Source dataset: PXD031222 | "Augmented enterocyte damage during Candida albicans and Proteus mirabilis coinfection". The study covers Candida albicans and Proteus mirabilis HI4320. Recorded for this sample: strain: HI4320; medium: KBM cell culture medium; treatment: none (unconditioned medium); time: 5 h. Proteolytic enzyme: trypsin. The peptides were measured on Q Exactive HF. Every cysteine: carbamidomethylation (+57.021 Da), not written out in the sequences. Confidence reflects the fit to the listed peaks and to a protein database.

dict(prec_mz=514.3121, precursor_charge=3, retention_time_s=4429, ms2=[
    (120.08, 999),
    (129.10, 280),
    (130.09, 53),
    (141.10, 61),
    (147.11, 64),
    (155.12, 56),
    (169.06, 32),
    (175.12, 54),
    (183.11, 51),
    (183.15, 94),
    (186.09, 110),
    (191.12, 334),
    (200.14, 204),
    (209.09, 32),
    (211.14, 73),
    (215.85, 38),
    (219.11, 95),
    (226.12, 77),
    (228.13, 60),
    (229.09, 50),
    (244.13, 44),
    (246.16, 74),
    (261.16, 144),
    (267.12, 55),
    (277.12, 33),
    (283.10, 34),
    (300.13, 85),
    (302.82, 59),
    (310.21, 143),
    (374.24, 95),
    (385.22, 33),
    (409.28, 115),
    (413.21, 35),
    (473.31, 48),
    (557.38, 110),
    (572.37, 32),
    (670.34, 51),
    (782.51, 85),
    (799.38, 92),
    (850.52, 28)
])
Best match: AFANNLKPIVVINK
Posterior probability: 99%
Elemental formula: C72H121N19O18; Calculated monoisotopic mass: 1539.9137 Da; Mass error: +0.5 ppm; Explained intensity: 77%; Cleavages seen: 7 of 13; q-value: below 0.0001; Protein: Large ribosomal subunit assembly factor BipA (typA, B4EZC1); Residues: 116-129; Organism: Proteus mirabilis; Precursor neutral mass: 1539.914 Da
Labelled peaks: 147.11 [y1], 261.16 [y2], 374.24 [y3], 473.31 [y4], 572.37 [y5], 782.51 [y7], 219.11 [b2], 129.10 [y1-H2O], 130.09 [y1-NH3], 244.13 [y2-NH3], 191.12 [a2], 183.15 [internal PI-CO], 186.09 [internal AN], 200.14 [internal NL-CO], 211.14 [internal PI], 228.13 [internal NL], 229.09 [internal NN], 300.13 [internal ANN], 310.21 [internal PIV], 409.28 [internal PIVV], 413.21 [internal ANNL], 120.08 [Imm-F]